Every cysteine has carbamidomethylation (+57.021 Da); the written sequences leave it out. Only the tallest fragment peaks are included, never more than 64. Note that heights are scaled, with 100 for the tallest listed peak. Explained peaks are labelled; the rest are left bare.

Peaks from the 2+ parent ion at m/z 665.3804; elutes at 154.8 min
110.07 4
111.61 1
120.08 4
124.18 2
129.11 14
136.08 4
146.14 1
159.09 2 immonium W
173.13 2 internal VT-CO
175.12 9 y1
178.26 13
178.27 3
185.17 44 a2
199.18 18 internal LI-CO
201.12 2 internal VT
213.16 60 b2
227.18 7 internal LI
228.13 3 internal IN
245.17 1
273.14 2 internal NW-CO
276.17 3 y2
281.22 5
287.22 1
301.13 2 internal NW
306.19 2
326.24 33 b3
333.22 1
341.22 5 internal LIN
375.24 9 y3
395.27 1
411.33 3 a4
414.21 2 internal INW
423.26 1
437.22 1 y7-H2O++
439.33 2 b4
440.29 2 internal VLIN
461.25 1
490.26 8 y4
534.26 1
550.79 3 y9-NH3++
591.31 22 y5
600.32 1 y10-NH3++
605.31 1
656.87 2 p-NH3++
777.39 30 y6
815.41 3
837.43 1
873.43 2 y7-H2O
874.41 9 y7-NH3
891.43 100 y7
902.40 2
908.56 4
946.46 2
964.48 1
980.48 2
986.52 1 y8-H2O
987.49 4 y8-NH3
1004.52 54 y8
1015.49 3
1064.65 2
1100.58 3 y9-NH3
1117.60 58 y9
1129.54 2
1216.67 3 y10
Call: LVLINWTDVTR
Estimated confidence: high, 99%
Formula: C61H100N16O17
Cleavages seen: 10 of 10
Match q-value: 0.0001
From protein: Amino acid ABC transporter, permease protein (braE, Q2K4Z8)
Residues: 231-241
Organism: Rhizobium etli
Residues whose order the peaks leave open: none

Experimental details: The sample material stems from Rhizobium etli CFN 42. Recorded for this sample: strain: CFN42; material: free-living cells; setting: free-living culture; time: 6 h growth; medium: minimal medium with ammonium chloride and succinate. Proteins were proteolysed with trypsin. Run on LTQ, fragmented with HCD.